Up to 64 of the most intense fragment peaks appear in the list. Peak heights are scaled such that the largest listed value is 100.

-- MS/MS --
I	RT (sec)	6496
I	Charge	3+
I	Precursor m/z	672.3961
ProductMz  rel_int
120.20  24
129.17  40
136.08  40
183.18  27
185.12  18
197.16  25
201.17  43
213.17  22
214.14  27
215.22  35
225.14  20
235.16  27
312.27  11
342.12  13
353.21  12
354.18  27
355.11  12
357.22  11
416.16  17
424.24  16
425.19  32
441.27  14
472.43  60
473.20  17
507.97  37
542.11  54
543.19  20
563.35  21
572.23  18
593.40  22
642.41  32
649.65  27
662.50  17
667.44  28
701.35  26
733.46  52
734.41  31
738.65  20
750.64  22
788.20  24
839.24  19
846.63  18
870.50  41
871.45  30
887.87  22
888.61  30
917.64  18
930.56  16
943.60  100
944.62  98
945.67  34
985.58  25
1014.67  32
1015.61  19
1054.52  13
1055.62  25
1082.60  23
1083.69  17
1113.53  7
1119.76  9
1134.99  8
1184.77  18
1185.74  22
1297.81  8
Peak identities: 120.20: F immonium | 129.17: y1-H2O+ | 214.14: a2+ | 225.14: b2-NH3+ | 353.21: b3-H2O+ | 354.18: b3-NH3+ | 416.16: y3+ | 424.24: b4-H2O+ or y7++ | 425.19: b4-NH3+ | 472.43: y8++ | 507.97: y9++ | 563.35: y4+ | 572.23: b5-NH3+ | 649.65: y12++ | 662.50: y5+ | 701.35: b6-NH3+ | 733.46: y6+ | 734.41: y6+ iso1 | 846.63: y7+ | 870.50: b8-H2O+ | 887.87: y16++ | 888.61: b8+ | 943.60: y8+ | 1014.67: y9+ | 1015.61: y9+ iso1 | 1054.52: b10-H2O+ | 1184.77: y11+ | 1297.81: y12+
What it could be:
1. QLEAFELGLAPIAVFLRK	high, 99%
PTMs: none
Chemical formula: C96H155N23O24
Calculated monoisotopic mass: 2014.1615 Da
Explained intensity: 48%
Cleavages seen: 11 of 17
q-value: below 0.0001
Protein: Dystonin (Dst, Q91ZU6)
Observed mass: 2014.166 Da

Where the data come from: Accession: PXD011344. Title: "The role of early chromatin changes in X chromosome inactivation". Sample origin: Mus musculus. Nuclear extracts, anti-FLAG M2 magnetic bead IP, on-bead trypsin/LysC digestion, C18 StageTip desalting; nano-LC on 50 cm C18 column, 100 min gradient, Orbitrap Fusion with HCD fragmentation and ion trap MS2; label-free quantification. Sample details: strain: TX1072 female embryonic stem cell line or derived clone; material: embryonic stem cell nuclear extract; extract: anti-FLAG immunoprecipitation, on-bead digest. Proteins were subjected to digestion with trypsin. Peptides were fragmented with HCD and the spectra were recorded on Orbitrap Fusion. The fragment scans are low resolution (about ±0.5 m/z).